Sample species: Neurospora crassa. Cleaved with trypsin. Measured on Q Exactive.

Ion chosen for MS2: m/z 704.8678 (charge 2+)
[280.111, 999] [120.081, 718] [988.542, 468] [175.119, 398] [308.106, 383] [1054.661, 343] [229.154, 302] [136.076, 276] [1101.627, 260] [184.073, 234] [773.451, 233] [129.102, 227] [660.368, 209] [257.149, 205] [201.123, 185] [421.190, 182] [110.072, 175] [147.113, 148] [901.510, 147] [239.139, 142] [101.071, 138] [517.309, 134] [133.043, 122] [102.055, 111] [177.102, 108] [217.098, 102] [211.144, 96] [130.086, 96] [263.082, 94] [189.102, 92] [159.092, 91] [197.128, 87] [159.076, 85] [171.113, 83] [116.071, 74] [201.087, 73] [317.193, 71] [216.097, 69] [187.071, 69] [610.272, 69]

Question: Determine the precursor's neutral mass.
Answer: Evaluating 2 × (m/z − 1.00728) gives 1407.721 Da.

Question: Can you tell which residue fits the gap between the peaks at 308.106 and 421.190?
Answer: The gap equals 113.084 and corresponds to leucine or isoleucine (L/I), which has a residue mass of 113.084.

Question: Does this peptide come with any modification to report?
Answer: Reportable modification: yes; carbamidomethylation on C1 and methylation on E7.

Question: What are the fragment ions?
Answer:
- 175.12: y1
- 317.19: y3
- 517.31: y5
- 660.37: y6
- 773.45: y7
- 901.51: y8
- 988.54: y9
- 1101.63: y10
- 308.11: b2
- 421.19: b3
- 133.04: a1
- 280.11: a2
- 201.12: int. LS
- 216.10: int. SQ
- 229.15: int. LE[+14.0157]-CO
- 239.14: int. LE[+14.0157]-H2O
- 257.15: int. LE[+14.0157]
- 101.07: immonium Q
- 120.08: immonium F

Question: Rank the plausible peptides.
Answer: C[+57.0215]FLSQLE[+14.0157]SLAAR
Match probability: 90%

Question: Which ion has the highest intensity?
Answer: The m/z 280.111 peak is a2, meaning the first 2 residues (CF), charge 1+, minus CO.

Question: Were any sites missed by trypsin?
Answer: No site was missed.